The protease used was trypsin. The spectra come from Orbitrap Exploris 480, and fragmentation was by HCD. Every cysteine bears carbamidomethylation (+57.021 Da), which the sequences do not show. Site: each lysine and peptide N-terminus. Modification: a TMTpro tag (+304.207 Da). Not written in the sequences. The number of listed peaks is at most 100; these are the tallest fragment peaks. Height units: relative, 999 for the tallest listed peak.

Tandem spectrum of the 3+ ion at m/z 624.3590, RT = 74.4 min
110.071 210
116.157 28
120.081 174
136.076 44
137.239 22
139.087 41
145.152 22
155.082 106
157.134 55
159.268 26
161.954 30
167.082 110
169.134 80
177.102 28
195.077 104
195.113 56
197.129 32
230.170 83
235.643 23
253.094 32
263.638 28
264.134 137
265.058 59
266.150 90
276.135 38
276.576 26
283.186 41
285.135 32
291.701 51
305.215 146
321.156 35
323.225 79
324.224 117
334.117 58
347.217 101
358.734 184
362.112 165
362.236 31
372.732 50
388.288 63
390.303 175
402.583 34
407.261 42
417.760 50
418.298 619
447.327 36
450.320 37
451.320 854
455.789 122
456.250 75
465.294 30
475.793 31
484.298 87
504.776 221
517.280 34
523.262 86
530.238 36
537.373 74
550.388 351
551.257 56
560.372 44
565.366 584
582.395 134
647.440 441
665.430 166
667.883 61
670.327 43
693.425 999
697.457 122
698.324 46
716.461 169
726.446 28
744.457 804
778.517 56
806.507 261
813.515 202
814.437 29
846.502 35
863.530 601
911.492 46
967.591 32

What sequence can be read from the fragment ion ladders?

Precursor neutral mass is 1870.055 Da (m/z 624.3590, charge state 3+).

y ions in order from the C-terminus, measured from water plus a proton (19.018):
y1 451.320: +432.302 = K(+304.21)
y2 550.388: +99.068 = V
y3 647.440: +97.052 = P
y4 814.437: +166.997 = S(+79.97)
y5 911.492: +97.055 = P
Last y ion to whole peptide (MH+): 959.57 = unidentified residues

b ions in order from the N-terminus, measured from a proton (1.007):
b1 418.298: +417.291 = L/I with the terminal +304.21
b2 565.366: +147.068 = F
b3 693.425: +128.059 = Q
b4 806.507: +113.082 = L/I
b5 863.530: +57.023 = G

From b 863.530, y 911.492 and the neutral mass: 97.05 = P

Result: LFQLGPPS(ph)PVK, 1870.061 Da (calculated). The masses do not tell L from I, so that choice is not read from the ladders.

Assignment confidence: 99%
Peaks accounted for: imm. F 120.081, internal GP 155.082, internal PV-CO 169.134, internal PP 195.113, internal PV 197.129, internal PS(ph) 265.058, internal FQ 276.135, cleaved tag 305.215, y3++ 324.224, y4-H3PO4++ 358.734, internal PPS(ph) 362.112, a1+ 390.303, y5-H3PO4++ 407.261, b1+ 418.298, y1+ 451.320, y6-H3PO4++ 455.789, y5++ 456.250, y7-H3PO4++ 484.298, y6++ 504.776, a2+ 537.373, y2+ 550.388, b2+ 565.366, y3+ 647.440, a3+ 665.430, b3+ 693.425, y4-H3PO4+ 716.461, a4+ 778.517, b4+ 806.507, y5-H3PO4+ 813.515, y4+ 814.437, b5-NH3+ 846.502, b5+ 863.530, y5+ 911.492, y7-H3PO4+ 967.591